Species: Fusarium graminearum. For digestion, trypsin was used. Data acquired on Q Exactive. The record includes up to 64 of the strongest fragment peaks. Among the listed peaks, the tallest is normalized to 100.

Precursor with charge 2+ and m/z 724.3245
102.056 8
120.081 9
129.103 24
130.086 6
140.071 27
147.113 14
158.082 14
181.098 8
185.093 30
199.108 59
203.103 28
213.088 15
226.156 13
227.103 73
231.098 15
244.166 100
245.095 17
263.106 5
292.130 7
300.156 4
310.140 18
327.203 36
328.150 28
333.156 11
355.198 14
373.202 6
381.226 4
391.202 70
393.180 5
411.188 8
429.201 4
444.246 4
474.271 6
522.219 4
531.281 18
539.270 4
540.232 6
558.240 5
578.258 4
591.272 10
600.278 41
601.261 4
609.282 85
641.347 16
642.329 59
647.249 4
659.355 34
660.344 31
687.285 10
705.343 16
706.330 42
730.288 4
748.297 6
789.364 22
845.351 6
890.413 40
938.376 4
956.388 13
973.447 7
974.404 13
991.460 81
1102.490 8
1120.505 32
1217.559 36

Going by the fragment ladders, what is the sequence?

The uncharged mass of the precursor at m/z 724.3245 (2+) is 1446.634 Da.

Starting from water plus a proton (19.018), the y series reads from the C-terminus:
y1 147.113: +128.095 = K
y2 244.166: +97.053 = P
y4 444.246: +200.080 = a gap (could be A + E, in either order)
y5 531.281: +87.035 = S
y7 789.364: +258.083 = tentatively E + E
y8 890.413: +101.049 = T
y9 991.460: +101.047 = T
y10 1120.505: +129.045 = E
y11 1217.559: +97.054 = P
Whole peptide (MH+) minus the last y ion: 230.08 = a gap (could be E + T, in either order)

b ladder (N-terminus first), start = proton (1.007):
b2 231.098: +230.091 = a gap (could be E + T, or M + V, in either order)
b3 328.150: +97.052 = P
b5 558.240: +230.090 = a gap (could be E + T, or M + V, in either order)

Sequence with mass gaps: [gap 230.091]PETT[gap 258.083]S[gap 200.080]PK.

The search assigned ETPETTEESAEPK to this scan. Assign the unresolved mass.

230.091: ET, 230.090 by calculation
258.083: EE, 258.085 by calculation
200.080: AE, 200.080 by calculation
Its calculated mass is 1446.636 Da, and the precursor gives 1446.634.

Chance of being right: 0.99
Peak assignments: 147.113 -> y1 +K, 244.166 -> y2 +P, 444.246 -> y4 +AE, 531.281 -> y5 +S, 789.364 -> y7 +EE, 890.413 -> y8 +T, 991.460 -> y9 +T, 1120.505 -> y10 +E, 1217.559 -> y11 +P, 609.282 -> y11²⁺, 231.098 -> b2 +ET, 328.150 -> b3 +P, 558.240 -> b5 +ET, 129.103 -> y1-H2O, 130.086 -> y1-NH3, 226.156 -> y2-H2O, 355.198 -> y3-H2O, 973.447 -> y9-H2O, 1102.490 -> y10-H2O, 600.278 -> y11-H2O²⁺, 213.088 -> b2-H2O, 310.140 -> b3-H2O, 540.232 -> b5-H2O, 102.056 -> a1, 203.103 -> a2, 300.156 -> a3, 181.098 -> int. TP-H2O, 199.108 -> int. TP, 227.103 -> int. PE, 429.201 -> int. TPET, 687.285 -> int. PETTEE